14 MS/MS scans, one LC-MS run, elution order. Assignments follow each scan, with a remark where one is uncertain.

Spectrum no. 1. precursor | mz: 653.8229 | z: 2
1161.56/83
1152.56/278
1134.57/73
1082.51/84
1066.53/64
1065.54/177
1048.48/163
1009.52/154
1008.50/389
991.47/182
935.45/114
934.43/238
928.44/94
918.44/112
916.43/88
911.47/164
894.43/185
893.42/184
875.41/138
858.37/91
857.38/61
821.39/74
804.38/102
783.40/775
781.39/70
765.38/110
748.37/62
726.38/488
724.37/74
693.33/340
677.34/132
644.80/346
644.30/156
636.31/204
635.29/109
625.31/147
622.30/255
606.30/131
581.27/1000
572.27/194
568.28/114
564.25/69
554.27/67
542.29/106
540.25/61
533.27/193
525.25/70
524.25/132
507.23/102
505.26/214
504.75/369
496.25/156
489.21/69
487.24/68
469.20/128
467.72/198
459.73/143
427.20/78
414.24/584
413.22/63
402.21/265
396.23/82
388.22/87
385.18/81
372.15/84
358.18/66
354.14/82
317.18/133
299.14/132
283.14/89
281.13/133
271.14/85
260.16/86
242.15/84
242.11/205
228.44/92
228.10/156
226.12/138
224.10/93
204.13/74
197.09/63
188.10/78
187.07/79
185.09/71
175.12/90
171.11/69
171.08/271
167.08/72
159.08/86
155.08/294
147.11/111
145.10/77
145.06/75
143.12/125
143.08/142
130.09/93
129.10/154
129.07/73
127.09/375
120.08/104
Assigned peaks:
- y1+ +K, 147.11
- y2+ +P(ox), 260.16
- y3+ +G, 317.18
- y4+ +P, 414.24
- y6+ +GA, 542.29
- y8+ +PS, 726.38
- y9+ +G, 783.40
- y10+ +Q, 911.47
- y11+ +P, 1008.50
- y11++, 504.75
- y12+ +G, 1065.54
- y12++, 533.27
- y13+ +S, 1152.56
- y14++ +P, 625.31
- b2+ +GP, 155.08
- b3+ +S, 242.11
- b4+ +G, 299.14
- b6+ +PQ, 524.25
- b7+ +G, 581.27
- b11+, 893.42
- y1-H2O+, 129.10
- y1-NH3+, 130.09
- y2-H2O+, 242.15
- y4-H2O+, 396.23
- y9-H2O+, 765.38
- y10-NH3+, 894.43
- y11-NH3+, 991.47
- y11-NH3++, 496.25
- y13-H2O+, 1134.57
- y13-NH3++, 568.28
- b3-H2O+, 224.10
- b4-H2O+, 281.13
- b6-NH3+, 507.23
- b10-H2O+, 804.38
- b11-H2O+, 875.41
- a2+, 127.09
- a4+, 271.14
- internal GA, 129.07
- internal GP(ox)-CO, 143.08
- internal SG, 145.06
- internal PS-H2O, 167.08
- internal GP(ox), 171.08
- internal PS, 185.09
- internal PQ, 226.12
- internal GPQ, 283.14
Likeliest peptide: GPSGPQGPSGAPGP(ox)K 0.75
Neutral mass: 1305.631 Da

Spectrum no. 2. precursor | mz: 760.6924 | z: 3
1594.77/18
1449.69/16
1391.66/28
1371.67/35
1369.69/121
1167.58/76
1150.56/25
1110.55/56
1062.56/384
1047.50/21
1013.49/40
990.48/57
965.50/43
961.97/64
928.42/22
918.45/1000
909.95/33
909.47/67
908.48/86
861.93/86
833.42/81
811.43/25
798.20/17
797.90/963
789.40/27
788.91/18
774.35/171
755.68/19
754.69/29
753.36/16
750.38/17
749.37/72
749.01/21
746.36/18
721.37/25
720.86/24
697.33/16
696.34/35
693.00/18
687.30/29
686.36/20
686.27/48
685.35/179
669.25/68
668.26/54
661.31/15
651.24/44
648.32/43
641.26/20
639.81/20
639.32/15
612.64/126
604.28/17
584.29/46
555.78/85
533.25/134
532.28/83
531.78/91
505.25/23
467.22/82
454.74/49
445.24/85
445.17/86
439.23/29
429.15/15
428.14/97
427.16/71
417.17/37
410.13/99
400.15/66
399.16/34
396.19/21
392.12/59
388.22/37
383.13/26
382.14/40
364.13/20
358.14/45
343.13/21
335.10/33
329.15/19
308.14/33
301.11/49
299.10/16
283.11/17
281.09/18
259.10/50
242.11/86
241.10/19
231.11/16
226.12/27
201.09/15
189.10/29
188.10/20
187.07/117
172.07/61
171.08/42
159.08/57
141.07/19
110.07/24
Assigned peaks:
- y4+, 388.22
- y5+ +G, 445.24
- y9+, 811.43
- y10+ +P, 908.48
- y10++, 454.74
- y11+ +G, 965.50
- y12+ +P, 1062.56
- y12++, 531.78
- y15+ +P(ox)GH, 1369.69
- y15++, 685.35
- y16++ +A, 720.86
- y18++ +PG, 797.90
- y19++ +A, 833.42
- y20++ +G, 861.93
- y21++ +P(ox), 918.45
- y22++ +S, 961.97
- y23++ +G, 990.48
- y24++ +N, 1047.50
- b2+ +GE, 187.07
- b3+ +N, 301.11
- b4+ +G, 358.14
- b5+ +S, 445.17
- b8+ +P(ox)GA, 686.27
- y21-NH3++, 909.95
- b3-H2O+, 283.11
- b5-H2O+, 427.16
- b5-NH3+, 428.14
- b8-H2O+, 668.26
- b8-NH3+, 669.25
- a2+, 159.08
- a5+, 417.17
- p-H2O+++, 754.69
- internal P(ox)G, 171.08
- internal NG, 172.07
- internal SP(ox), 201.09
- internal GAP, 226.12
- internal P(ox)GA, 242.11
- internal NGS, 259.10
- internal P(ox)GH, 308.14
- internal SP(ox)GA, 329.15
- internal P(ox)GAPG, 396.19
- internal P(ox)GAPGA, 467.22
- internal PGAP(ox)GH, 533.25
- Imm-H, 110.07
- y16++ iso1, 721.37
Likeliest peptide: GENGSP(ox)GAPGAP(ox)GHPGPP(ox)GPVGPSGK 0.70
Neutral mass: 2279.055 Da

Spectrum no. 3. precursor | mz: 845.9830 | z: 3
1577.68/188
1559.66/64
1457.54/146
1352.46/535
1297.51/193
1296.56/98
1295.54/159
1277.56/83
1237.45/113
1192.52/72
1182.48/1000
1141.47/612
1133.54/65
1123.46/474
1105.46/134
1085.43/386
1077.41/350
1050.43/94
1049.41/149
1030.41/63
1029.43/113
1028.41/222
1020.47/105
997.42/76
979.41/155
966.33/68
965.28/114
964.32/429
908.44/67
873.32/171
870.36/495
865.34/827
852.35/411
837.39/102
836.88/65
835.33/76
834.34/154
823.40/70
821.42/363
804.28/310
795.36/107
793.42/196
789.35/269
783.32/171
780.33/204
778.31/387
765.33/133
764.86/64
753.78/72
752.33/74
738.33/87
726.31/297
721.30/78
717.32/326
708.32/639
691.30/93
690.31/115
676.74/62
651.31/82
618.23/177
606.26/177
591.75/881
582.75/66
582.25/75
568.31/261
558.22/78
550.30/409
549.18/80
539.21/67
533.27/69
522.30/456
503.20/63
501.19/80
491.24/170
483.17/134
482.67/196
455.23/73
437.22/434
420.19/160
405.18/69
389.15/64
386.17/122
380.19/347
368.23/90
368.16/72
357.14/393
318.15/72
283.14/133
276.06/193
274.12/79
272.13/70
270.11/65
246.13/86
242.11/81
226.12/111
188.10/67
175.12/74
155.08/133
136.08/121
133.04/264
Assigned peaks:
- y1+ +R, 175.12
- y4+ +C(cam)GV, 491.24
- y4++, 246.13
- y5+ +D, 606.26
- y6+ +D, 721.30
- y7+ +G, 778.31
- y8+ +S, 865.34
- y9+ +Y, 1028.41
- y10+ +G, 1085.43
- y11+ +P, 1182.48
- y11++, 591.75
- y12+ +D, 1297.51
- y13+ +C(cam), 1457.54
- b4+, 503.20
- b5+ +D, 618.23
- b7+ +GE, 804.28
- b8+ +C(cam), 964.32
- b8++, 482.67
- b9+ +I, 1077.41
- b9++, 539.21
- b10+ +C(cam), 1237.45
- b11+ +D, 1352.46
- b11++, 676.74
- b13++ +PG, 753.78
- y11-H2O++, 582.75
- b3-NH3+, 357.14
- a9+, 1049.41
- internal DPG, 270.11
- internal PGY, 318.15
- internal IC(cam)D, 389.15
- internal PGYS, 405.18
- internal C(cam)IC(cam)D, 549.18
- Imm-C(cam), 133.04
- Imm-Y, 136.08
Likeliest peptide: GRC(cam)EDGEC(cam)IC(cam)DPGYSGDDC(cam)GVR at M+2 0.90
Formula: C96H148N32O41S4; Monoisotopic mass: 2532.9363 Da; Neutral mass: 2534.927 Da (M+2 peak); Stretches of unproven order: G1-E4, G6-E7, C19-V21

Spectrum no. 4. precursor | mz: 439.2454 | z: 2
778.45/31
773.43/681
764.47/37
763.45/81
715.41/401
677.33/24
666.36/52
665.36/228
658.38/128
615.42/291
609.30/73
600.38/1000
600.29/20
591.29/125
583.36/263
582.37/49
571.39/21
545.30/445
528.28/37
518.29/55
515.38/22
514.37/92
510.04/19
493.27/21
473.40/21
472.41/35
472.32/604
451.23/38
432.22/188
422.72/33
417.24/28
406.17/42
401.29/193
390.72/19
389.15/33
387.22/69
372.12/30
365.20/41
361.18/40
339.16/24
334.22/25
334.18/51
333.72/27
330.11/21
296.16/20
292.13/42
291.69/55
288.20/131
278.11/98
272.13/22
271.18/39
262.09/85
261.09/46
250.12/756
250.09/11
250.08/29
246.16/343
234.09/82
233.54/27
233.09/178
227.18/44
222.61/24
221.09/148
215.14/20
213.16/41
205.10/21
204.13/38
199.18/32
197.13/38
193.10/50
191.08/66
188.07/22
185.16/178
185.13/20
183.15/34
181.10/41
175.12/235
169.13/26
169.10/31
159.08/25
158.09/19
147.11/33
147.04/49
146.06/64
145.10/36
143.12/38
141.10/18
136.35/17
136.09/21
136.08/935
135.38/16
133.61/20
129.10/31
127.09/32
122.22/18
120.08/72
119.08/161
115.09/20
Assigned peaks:
- y1+ +R, 175.12
- y2+ +L, 288.20
- y3+ +L, 401.29
- y4+ +A, 472.32
- y5+ +Q, 600.38
- y6+ +Y, 763.45
- b2+ +NY, 278.11
- b3+ +Q, 406.17
- y1-NH3+, 158.09
- y2-NH3+, 271.18
- y5-NH3+, 583.36
- b2-NH3+, 261.09
- b3-NH3+, 389.15
- a2+, 250.12
- internal AL, 185.13
- internal LL-CO, 199.18
- internal LL, 227.18
- internal YQ, 292.13
- Imm-Y, 136.08
Likeliest peptide: NYQALLR 0.90
Formula: C39H64N12O11; Monoisotopic mass: 876.4818 Da; Neutral mass: 876.476 Da; Stretches of unproven order: none

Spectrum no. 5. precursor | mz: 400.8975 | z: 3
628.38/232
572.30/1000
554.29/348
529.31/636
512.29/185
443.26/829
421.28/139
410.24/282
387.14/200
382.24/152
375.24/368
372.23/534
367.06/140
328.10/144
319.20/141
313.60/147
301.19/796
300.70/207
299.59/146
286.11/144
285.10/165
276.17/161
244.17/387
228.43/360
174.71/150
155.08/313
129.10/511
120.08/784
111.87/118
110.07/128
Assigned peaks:
- y2+ +PK, 244.17
- y3+ +G, 301.19
- y4+ +A, 372.23
- y5+ +A, 443.26
- y6+ +E, 572.30
- b2+ +FK, 276.17
- b3+ +V, 375.24
- b5+ +PG, 529.31
- b6+ +V, 628.38
- y1-H2O+, 129.10
- y6-H2O+, 554.29
- b5-NH3+, 512.29
- internal PG, 155.08
- internal KVPG, 382.24
- Imm-F, 120.08
Likeliest peptide: FKVPGVEAAGPK at M+1 0.99
Formula: C56H90N14O15; Monoisotopic mass: 1198.6710 Da; Neutral mass: 1199.671 Da (M+1 peak); Stretches of unproven order: F1-K2, P4-G5, P11-K12

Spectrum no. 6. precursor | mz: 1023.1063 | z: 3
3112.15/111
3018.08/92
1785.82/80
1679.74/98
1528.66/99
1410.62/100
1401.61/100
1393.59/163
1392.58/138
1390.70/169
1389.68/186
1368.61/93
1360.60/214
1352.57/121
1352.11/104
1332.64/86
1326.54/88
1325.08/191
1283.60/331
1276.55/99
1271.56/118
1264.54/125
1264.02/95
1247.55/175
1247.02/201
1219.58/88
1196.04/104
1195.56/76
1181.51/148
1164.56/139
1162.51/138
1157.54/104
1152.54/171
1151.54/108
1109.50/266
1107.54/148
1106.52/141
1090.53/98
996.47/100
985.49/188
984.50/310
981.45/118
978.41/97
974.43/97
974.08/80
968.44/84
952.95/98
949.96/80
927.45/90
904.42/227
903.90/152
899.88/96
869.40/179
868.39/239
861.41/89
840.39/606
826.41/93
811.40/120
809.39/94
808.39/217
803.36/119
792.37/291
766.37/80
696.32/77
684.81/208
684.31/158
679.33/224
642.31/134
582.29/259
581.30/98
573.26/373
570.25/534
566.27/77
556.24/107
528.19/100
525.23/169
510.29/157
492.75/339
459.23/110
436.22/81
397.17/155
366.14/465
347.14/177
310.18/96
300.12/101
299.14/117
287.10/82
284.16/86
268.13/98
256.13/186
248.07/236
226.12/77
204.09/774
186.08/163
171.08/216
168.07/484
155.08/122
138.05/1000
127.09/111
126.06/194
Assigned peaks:
- y2+ +YK, 310.18
- y4+ +SL, 510.29
- y7+ +C(cam)GV, 826.41
- y8+ +T, 927.45
- y11+ +DND, 1271.56
- y14+ +GAE, 1528.66
- b2+ +SC(cam), 248.07
- b3+ +V, 347.14
- b13+, 1276.55
- y7-H2O+, 808.39
- y7-NH3+, 809.39
- y10-NH3++, 570.25
- b14-NH3+, 1360.60
Likeliest peptide: SC(cam)VAGVMGAKEGETC(cam)GAEDNDTC(cam)GVSLYK at M+2 0.90
Formula: C122H197N35O49S4; Monoisotopic mass: 3064.2882 Da; Neutral mass: 3066.297 Da (M+2 peak); Stretches of unproven order: S1-C2, A4-E13, T14-C15, G16-E18, D19-D21, C23-V25, S26-L27, Y28-K29

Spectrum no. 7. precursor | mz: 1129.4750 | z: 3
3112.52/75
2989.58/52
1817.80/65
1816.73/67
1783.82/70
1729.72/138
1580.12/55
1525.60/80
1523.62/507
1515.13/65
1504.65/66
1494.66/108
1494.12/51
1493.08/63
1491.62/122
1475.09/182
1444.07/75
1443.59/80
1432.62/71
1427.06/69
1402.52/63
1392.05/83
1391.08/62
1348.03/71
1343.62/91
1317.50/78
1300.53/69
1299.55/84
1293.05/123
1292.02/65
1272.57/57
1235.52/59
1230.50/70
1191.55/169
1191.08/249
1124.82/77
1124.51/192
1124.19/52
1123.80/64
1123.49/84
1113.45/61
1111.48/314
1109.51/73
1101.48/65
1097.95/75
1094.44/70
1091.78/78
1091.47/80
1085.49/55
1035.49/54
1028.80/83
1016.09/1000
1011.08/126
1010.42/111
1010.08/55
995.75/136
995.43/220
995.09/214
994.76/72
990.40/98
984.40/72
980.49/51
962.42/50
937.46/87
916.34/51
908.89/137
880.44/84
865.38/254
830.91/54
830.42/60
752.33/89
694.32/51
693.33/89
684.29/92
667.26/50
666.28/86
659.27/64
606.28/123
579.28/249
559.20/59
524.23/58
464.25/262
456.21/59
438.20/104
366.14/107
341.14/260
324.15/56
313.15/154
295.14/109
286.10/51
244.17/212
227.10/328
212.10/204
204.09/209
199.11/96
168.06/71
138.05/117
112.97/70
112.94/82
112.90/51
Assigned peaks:
- y2+ +PK, 244.17
- y4+ +GY, 464.25
- y5+ +N(deam), 579.28
- y8+ +C(cam)KI, 980.49
- y9+ +E, 1109.51
- y11+ +C(cam)Y, 1432.62
- y12++ +A, 752.33
- y14++ +PE, 865.38
- y15++ +S, 908.89
- y19++, 1123.49
- y24++, 1391.08
- y26++ +PA, 1475.09
- y27++ +P, 1523.62
- b3+ +GGP, 212.10
- b4+ +E, 341.14
- b5+ +P, 438.20
- b7+ +PA, 606.28
- b8+ +S, 693.33
- b25++, 1348.03
- y27-NH3++, 1515.13
- b11-CH4SO+, 962.42
- a4+, 313.15
- p-NH3+++, 1123.80
- internal PEP, 324.15
Likeliest peptide: GGPEPPASGEM(ox)DDNSLSPEAC(cam)YEC(cam)KIN(deam)GYPK 0.98
Formula: C141H212N36O55S3; Monoisotopic mass: 3385.4061 Da; Neutral mass: 3385.403 Da; Stretches of unproven order: G1-P3, P6-A7, G9-D12, D13-L16, P18-E19, C21-Y22, C24-K25, G28-Y29, P30-K31

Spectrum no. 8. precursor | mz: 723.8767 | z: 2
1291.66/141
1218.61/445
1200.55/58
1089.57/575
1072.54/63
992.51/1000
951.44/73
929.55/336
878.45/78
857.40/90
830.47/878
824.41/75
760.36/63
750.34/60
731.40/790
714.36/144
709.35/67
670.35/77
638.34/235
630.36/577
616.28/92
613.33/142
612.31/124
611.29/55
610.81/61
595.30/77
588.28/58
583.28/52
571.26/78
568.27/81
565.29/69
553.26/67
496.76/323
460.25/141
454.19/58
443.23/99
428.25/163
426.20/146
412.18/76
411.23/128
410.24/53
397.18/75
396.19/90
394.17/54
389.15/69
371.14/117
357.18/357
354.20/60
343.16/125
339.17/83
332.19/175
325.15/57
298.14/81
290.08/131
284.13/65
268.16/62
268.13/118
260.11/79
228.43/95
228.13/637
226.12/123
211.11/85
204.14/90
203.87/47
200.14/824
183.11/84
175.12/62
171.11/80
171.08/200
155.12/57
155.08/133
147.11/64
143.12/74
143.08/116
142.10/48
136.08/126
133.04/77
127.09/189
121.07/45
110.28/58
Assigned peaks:
- y1+ +K, 147.11
- y2+ +G, 204.14
- y3+ +Q, 332.19
- y4+ +Q, 460.25
- y6+ +GL, 630.36
- y7+ +T, 731.40
- y8+ +V, 830.47
- y9+ +V, 929.55
- y10+ +C(cam), 1089.57
- y11+ +E, 1218.61
- b2+ +NL, 228.13
- b3+ +E, 357.18
- b5+ +C(cam)V, 616.28
- y4-NH3+, 443.23
- y6-NH3+, 613.33
- y10-NH3+, 1072.54
- b2-NH3+, 211.11
- b3-H2O+, 339.17
- a2+, 200.14
- a5+, 588.28
- internal GL-CO, 143.12
- internal GL, 171.11
- internal C(cam)V, 260.11
- internal EC(cam), 290.08
- internal EC(cam)V-H2O, 371.14
- internal EC(cam)V, 389.15
- Imm-C(cam), 133.04
Likeliest peptide: NLEC(cam)VVTGLQQGK at M+1 0.99
Formula: C60H104N18O21S; Monoisotopic mass: 1444.7344 Da; Neutral mass: 1445.739 Da (M+1 peak); Stretches of unproven order: N1-L2, G8-L9

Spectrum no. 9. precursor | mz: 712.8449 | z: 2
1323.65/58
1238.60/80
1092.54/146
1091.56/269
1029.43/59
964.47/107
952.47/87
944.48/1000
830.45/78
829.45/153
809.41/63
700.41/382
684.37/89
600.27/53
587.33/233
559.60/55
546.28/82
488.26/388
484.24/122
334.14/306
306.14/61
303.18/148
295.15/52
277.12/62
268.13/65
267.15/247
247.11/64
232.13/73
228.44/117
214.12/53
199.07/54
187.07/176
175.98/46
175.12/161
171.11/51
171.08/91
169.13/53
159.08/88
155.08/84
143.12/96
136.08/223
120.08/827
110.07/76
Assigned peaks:
- y1+ +R, 175.12
- y2+ +Q, 303.18
- y4+ +GQ, 488.26
- y5+ +V, 587.33
- y6+ +L, 700.41
- y7+ +E, 829.45
- y8+ +N(deam), 944.48
- y9+ +F, 1091.56
- y9++, 546.28
- y10+ +F, 1238.60
- b2+ +GE, 187.07
- b3+ +F, 334.14
- a2+, 159.08
- a3+, 306.14
- internal FF-CO, 267.15
- internal EF, 277.12
- internal FF, 295.15
- Imm-F, 120.08
Likeliest peptide: GEFFN(deam)ELVGQQR 0.99
Formula: C63H93N17O21; Monoisotopic mass: 1423.6732 Da; Neutral mass: 1423.675 Da; Stretches of unproven order: G1-E2, G9-Q10

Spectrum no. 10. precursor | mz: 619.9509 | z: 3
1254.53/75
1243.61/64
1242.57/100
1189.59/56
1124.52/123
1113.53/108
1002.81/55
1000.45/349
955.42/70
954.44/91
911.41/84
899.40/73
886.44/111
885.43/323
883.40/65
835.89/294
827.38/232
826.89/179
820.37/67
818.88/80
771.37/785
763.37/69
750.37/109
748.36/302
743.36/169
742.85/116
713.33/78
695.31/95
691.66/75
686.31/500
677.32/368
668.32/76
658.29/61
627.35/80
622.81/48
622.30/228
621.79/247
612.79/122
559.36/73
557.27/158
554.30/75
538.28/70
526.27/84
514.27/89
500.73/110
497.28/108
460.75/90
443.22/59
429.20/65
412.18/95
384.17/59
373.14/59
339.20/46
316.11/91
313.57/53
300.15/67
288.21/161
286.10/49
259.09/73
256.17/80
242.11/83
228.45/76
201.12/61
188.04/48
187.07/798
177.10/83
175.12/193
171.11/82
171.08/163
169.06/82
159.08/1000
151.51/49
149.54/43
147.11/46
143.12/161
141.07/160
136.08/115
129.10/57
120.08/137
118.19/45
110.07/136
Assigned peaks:
- y1+ +R, 175.12
- y2+ +L, 288.21
- y6+, 748.36
- y7+ +H, 885.43
- y7++, 443.22
- y8+ +D, 1000.45
- y8++, 500.73
- y9+ +I, 1113.53
- y9++, 557.27
- y10+ +E, 1242.57
- y10++, 621.79
- y11++ +E, 686.31
- y12++ +L, 742.85
- y13++ +G, 771.37
- y14++ +E, 835.89
- b2+ +DA, 187.07
- b3+ +E, 316.11
- b4+ +G, 373.14
- y10-H2O++, 612.79
- y14-H2O++, 826.89
- y14-NH3++, 827.38
- b2-H2O+, 169.06
- a2+, 159.08
- internal GL-CO, 143.12
- internal GL, 171.11
- internal EE, 259.09
- internal EGL, 300.15
- internal EGLE, 429.20
- Imm-H, 110.07
Likeliest peptide: DAEGLEEIDHAEMELR at M+1 0.99
Formula: C76H121N21O31S; Monoisotopic mass: 1855.8258 Da; Neutral mass: 1856.831 Da (M+1 peak); Stretches of unproven order: D1-A2, A11-E14

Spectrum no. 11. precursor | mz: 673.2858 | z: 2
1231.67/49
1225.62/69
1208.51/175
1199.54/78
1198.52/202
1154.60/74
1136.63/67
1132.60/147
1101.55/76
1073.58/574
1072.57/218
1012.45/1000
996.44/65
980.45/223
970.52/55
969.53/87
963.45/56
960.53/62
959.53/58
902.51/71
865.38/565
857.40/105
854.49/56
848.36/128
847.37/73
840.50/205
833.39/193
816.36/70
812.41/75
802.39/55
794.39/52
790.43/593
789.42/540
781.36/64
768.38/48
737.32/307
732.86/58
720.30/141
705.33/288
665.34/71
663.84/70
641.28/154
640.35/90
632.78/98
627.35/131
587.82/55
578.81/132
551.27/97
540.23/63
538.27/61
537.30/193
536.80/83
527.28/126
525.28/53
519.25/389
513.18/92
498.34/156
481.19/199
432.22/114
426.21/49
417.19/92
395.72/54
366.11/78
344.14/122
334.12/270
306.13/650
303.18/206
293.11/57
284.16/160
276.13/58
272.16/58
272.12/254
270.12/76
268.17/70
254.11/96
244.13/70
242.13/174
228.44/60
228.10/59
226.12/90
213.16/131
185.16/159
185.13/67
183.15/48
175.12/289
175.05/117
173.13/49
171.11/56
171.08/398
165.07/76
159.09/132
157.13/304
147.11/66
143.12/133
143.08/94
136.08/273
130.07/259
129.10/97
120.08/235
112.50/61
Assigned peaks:
- y1+ +R, 175.12
- y2+ +Q, 303.18
- y3+ +E, 432.22
- y4+ +S, 519.25
- y5+ +W(diox), 737.32
- y6+ +Q, 865.38
- y7+ +F, 1012.45
- y8+ +W, 1198.52
- b2+ +M(ox)W, 334.12
- b3+ +F, 481.19
- y5-NH3+, 720.30
- y6-H2O+, 847.37
- y6-NH3+, 848.36
- b2-CH4SO+, 270.12
- b3-CH4SO+, 417.19
- a2+, 306.13
- p-CH4SO++, 641.28
- Imm-F, 120.08
- Imm-W, 159.09
Likeliest peptide: M(ox)WFQW(diox)SEQR 0.80 or MW(ox)FQW(diox)SEQR 0.10
These differ only in where the modification sits.
Neutral mass: 1344.557 Da

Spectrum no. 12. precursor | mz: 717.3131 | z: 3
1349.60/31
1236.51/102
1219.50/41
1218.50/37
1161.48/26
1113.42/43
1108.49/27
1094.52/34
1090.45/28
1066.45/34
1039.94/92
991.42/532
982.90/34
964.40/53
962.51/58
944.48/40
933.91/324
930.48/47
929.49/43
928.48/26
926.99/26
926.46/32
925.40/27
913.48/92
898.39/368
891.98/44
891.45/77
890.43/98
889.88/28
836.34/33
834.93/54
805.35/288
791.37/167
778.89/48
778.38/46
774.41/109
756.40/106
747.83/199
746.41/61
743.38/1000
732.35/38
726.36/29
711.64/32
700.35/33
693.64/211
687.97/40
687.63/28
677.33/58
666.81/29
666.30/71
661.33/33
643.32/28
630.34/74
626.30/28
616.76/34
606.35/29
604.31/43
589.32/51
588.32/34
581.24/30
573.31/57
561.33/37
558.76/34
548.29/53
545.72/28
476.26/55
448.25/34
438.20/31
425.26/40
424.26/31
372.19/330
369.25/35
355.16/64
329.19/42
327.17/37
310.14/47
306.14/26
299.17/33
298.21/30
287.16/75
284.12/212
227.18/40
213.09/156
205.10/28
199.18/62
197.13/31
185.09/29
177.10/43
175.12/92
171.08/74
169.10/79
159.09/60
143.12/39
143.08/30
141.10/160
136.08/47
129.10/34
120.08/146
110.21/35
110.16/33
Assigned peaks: nothing assigned
Likeliest peptide: not identified
Neutral mass: 2148.917 Da

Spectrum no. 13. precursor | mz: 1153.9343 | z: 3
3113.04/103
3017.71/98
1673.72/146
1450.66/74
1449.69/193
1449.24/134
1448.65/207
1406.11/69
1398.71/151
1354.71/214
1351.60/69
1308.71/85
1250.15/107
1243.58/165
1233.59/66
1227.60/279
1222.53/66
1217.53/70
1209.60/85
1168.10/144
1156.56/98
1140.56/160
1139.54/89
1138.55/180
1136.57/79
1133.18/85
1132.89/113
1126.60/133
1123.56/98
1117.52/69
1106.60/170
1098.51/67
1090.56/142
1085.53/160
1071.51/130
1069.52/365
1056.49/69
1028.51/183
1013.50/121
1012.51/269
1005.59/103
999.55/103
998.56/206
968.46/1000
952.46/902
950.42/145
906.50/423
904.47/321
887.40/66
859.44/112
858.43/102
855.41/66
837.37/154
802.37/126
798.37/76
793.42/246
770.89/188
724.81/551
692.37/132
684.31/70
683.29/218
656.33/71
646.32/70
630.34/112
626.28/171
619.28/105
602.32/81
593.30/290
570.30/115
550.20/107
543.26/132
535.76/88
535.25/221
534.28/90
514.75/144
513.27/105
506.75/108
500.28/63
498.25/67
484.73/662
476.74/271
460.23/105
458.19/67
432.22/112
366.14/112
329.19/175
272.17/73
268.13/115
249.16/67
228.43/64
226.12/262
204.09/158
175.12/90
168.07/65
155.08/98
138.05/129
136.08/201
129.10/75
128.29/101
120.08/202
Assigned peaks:
- y1+ +R, 175.12
- y5+, 593.30
- y6+ +V, 692.37
- y7+ +T, 793.42
- y8+ +I, 906.50
- y10+ +TV, 1106.60
- y12+ +TT, 1308.71
- y21++, 1168.10
- y24++ +PLY, 1354.71
- b10+, 1123.56
- a2+, 249.16
- Imm-Y, 136.08
Likeliest peptide: LYGEVTSPLYPKPYPSDLETTTVITVPTGYR at M+2 0.90
Formula: C160H245N35O50; Monoisotopic mass: 3456.7705 Da; Neutral mass: 3458.781 Da (M+2 peak); Stretches of unproven order: L1-S7, P8-Y10, P11-E19, T22-V23, P27-Y30

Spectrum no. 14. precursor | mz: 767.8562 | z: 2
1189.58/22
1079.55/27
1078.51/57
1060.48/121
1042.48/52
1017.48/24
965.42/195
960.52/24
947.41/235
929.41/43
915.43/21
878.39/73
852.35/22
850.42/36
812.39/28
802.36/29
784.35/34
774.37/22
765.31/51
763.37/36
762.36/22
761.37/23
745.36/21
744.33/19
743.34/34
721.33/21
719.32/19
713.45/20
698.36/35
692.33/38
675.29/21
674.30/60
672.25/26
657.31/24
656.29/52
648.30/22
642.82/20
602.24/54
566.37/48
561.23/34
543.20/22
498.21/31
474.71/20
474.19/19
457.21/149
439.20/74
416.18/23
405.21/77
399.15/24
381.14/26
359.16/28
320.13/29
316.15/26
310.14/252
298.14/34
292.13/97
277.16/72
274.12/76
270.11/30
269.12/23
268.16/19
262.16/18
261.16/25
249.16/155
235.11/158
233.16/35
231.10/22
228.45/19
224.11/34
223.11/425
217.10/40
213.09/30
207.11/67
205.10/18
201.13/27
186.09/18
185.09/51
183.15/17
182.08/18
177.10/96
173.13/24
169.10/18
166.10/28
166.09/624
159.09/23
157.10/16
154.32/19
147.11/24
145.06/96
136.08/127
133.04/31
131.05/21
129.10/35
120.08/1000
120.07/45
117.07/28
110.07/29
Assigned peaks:
- y1+ +F, 166.09
- y2+ +G, 223.11
- y3+ +S, 310.14
- y4+ +F, 457.21
- b2+ +IY, 277.16
- b3+ +Q, 405.21
- b6+ +GTE, 692.33
- b7+ +A, 763.37
- b8+ +D, 878.39
- b9+ +S, 965.42
- b10+ +I, 1078.51
- y2-H2O+, 205.10
- y3-H2O+, 292.13
- y4-H2O+, 439.20
- b6-H2O+, 674.30
- b6-NH3+, 675.29
- b7-H2O+, 745.36
- b9-H2O+, 947.41
- b10-H2O+, 1060.48
- a2+, 249.16
- internal SG-CO, 117.07
- internal SG, 145.06
- internal SI-CO, 173.13
- internal QG, 186.09
- internal SI, 201.13
- internal FS-CO, 207.11
- internal TE-H2O, 213.09
- internal FS-H2O, 217.10
- internal TE, 231.10
- internal IF-CO, 233.16
- internal FS, 235.11
- internal IF, 261.16
- internal DSI-H2O, 298.14
- internal DSI, 316.15
- internal GTEA, 359.16
- internal QGTE, 416.18
- Imm-F, 120.08
- Imm-Y, 136.08
Likeliest peptide: IYQGTEADSIFSGF 0.99
Formula: C70H99N15O24; Monoisotopic mass: 1533.6987 Da; Neutral mass: 1533.698 Da; Stretches of unproven order: I1-Y2, G4-E6

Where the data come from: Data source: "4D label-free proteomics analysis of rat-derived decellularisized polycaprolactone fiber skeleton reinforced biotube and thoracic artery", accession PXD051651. The sample originates from Rattus norvegicus. The study profiles the proteins in two decellularized rat-derived scaffolds to judge their capacity to induce vascular regeneration as vascular grafts. It compares a decellularized polycaprolactone fiber skeleton reinforced biotube with decellularized thoracic artery using label-free proteomics. enzyme=trypsin. MS/MS on Orbitrap Fusion, fragmentation by HCD.